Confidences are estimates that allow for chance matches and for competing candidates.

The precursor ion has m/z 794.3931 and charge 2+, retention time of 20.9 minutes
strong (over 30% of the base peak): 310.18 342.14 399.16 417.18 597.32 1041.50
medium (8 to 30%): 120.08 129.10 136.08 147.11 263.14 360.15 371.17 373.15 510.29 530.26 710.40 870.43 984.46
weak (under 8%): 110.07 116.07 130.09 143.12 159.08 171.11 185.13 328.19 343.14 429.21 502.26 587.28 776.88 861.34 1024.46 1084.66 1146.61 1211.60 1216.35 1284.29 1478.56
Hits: {"QFTGLGNC[Carbamidomethyl]ISSIYK": 0.99}
Modified residues: carbamidomethylation on C8
Mass error: -2.9 ppm
Share of listed intensity explained: 66%
Cleavages seen: 8 of 13
Organism: Dictyostelium discoideum
Observed mass: 1586.772 Da
Order not fixed by the main ion series: Q1-T3, G4-L5, G6-N7, S11-I12
Annotated peaks:
1041.50  y(9)
417.18  b(4)-NH3
597.32  y(5)
310.18  y(2)
147.11  y(1)
870.43  y(7)
129.10  y(1)-H2O
710.40  y(6)
120.08  immonium F
360.15  b(3)-NH3
136.08  immonium Y
510.29  y(4)
530.26  b(5)-NH3
861.34  b(8)-NH3
143.12  int GL-CO
587.28  b(6)-NH3
130.09  y(1)-NH3
159.08  int TG
171.11  int GL
1211.60  y(11)

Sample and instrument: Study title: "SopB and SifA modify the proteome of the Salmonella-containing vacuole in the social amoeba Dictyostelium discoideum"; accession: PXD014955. Species listed for the study: Dictyostelium discoideum and Salmonella enterica subsp. enterica serovar Typhimurium str. 14028S. Digest: trypsin. Data were collected with HCD fragmentation on Q Exactive.